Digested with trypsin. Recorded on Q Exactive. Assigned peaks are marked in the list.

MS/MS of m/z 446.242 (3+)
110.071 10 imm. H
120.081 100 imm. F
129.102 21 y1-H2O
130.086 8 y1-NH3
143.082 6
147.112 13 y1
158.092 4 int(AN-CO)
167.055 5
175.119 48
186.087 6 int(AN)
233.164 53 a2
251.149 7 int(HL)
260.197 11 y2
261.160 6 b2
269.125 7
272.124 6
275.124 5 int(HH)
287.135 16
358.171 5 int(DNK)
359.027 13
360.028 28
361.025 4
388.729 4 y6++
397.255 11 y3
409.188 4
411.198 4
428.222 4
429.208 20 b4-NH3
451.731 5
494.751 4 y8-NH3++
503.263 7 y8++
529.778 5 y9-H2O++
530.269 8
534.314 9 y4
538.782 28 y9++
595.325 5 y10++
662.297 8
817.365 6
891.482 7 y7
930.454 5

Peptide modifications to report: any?
No, none to report.

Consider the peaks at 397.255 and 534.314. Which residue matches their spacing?
A difference of 137.059 is observed; it matches histidine (H), residue mass 137.059.

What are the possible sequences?
FIANDNKHHLK (99%)